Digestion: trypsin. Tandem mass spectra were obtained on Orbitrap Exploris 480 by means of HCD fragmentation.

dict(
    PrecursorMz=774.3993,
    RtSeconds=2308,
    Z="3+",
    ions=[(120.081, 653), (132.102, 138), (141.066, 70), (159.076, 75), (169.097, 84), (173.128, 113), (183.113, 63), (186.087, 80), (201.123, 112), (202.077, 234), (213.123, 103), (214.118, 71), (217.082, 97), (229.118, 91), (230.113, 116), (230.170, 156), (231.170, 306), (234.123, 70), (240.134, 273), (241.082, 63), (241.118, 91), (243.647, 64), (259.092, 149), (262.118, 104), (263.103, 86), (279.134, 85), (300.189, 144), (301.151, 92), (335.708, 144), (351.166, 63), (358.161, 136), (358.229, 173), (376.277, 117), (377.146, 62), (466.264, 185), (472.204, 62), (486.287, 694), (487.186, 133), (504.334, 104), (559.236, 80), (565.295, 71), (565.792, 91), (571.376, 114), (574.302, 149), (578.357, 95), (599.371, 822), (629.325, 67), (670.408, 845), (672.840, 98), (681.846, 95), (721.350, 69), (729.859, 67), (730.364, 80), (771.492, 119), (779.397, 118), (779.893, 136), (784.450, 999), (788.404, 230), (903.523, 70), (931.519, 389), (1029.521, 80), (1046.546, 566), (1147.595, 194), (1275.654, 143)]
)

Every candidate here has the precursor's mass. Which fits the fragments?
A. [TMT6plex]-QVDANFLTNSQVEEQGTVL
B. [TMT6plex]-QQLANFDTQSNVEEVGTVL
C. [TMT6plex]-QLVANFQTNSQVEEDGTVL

Choice B, [TMT6plex]-QQLANFDTQSNVEEVGTVL.

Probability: 0.99
Annotated peaks:
132.102  y1
231.170  y2
358.229  b1
486.287  b2
599.371  b3
670.408  b4
784.450  b5
931.519  b6
1046.546  b7
1147.595  b8
1275.654  b9
1029.521  b7-17
571.376  a3
903.523  a6
141.066  int. GT-18
159.076  int. GT
173.128  int. TV-28
183.113  int. TV-18
186.087  int. AN
201.123  int. TV
214.118  int. NV
217.082  int. DT
229.118  int. VE
230.113  int. TQ
234.123  int. NF-28
241.082  int. EE-18
259.092  int. EE
262.118  int. NF
263.103  int. FD
301.151  int. SNV
358.161  int. VEE
377.146  int. NFD
472.204  int. NVEE
120.081  Imm-F
230.170  intact tag